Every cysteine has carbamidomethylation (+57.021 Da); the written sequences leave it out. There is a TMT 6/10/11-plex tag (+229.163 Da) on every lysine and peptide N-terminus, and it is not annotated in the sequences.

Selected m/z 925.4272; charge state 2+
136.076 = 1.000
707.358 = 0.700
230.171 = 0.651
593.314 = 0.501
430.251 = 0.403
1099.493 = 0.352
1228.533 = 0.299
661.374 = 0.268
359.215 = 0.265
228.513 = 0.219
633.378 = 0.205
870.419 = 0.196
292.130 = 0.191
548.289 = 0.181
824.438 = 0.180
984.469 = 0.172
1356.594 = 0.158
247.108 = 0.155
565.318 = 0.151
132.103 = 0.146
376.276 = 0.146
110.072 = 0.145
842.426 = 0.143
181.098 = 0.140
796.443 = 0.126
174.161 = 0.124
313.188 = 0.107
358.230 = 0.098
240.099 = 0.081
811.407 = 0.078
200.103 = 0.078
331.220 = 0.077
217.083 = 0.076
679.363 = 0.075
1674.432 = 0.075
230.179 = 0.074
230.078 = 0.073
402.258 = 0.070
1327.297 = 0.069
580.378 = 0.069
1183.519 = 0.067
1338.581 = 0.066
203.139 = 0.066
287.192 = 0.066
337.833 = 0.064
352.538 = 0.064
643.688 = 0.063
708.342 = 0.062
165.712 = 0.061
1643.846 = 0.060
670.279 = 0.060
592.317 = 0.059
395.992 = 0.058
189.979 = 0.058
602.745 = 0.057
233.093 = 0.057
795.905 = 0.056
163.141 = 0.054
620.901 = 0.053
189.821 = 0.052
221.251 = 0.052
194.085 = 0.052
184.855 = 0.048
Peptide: EAYNYNDEQYQAI - 99%
Modifications: only the fixed ones | Mass error: +1.6 ppm | Explained intensity: 61% | Bonds covered: 11 of 12 | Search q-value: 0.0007 | Protein: 2-isopropylmalate synthase (LEU4, P06208) | Organism: Saccharomyces cerevisiae | Peptide ends: one end was not made by the enzyme | Order not shown by the fragments: Y10-Q11
Ion assignments:
y1 132.103
Y immonium 136.076
int(QA) 200.103
y2 203.139
int(ND) 230.078
tag ion 230.171
int(QY) 292.130
y3-18 313.188
a1 331.220
b1 359.215
a2 402.258
b2 430.251
a3 565.318
b3 593.314
a4 679.363
b4 707.358
a5 842.426
b5 870.419
b6 984.469
b7 1099.493
b8 1228.533
b9-18 1338.581
b9 1356.594

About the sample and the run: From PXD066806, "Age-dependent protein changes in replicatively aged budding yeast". Material from Saccharomyces cerevisiae was analysed. For digestion, trypsin was used. Instrument used: Q Exactive.